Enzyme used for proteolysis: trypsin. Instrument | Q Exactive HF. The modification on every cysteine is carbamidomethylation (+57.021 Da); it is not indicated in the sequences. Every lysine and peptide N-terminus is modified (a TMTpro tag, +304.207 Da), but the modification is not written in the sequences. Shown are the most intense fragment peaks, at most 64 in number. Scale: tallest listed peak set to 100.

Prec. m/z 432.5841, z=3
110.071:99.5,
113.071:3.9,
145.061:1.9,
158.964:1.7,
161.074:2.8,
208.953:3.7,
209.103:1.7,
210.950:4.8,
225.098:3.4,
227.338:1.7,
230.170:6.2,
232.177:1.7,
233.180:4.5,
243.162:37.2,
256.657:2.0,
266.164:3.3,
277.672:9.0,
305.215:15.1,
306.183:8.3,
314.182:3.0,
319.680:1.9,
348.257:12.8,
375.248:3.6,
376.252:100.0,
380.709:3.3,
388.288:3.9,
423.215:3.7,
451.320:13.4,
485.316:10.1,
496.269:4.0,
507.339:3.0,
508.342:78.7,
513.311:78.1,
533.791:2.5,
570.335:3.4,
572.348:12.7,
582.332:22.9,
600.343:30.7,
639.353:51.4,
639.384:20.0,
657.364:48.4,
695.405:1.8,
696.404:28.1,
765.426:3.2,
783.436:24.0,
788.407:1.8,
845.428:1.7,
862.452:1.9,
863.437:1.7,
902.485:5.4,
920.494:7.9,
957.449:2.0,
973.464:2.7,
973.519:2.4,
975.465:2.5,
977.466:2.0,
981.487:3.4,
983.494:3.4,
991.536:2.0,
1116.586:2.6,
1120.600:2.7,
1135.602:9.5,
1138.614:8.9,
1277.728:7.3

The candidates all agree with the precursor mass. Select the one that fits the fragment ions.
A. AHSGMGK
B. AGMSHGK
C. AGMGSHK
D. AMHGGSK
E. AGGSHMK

Candidate A.

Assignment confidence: firm, 99%
Fragment assignments:
- 110.071: imm H
- 145.061: int. SG
- 225.098: int. HS
- 305.215: tag ion
- 348.257: a1
- 376.252: b1
- 423.215: b6++
- 451.320: y1
- 485.316: a2
- 508.342: y2
- 513.311: b2
- 572.348: a3
- 582.332: b3-H2O
- 600.343: b3
- 639.353: b4-H2O
- 639.384: y3
- 657.364: b4
- 696.404: y4
- 765.426: y5-H2O
- 783.436: y5
- 788.407: b5
- 845.428: b6
- 902.485: y6-H2O
- 920.494: y6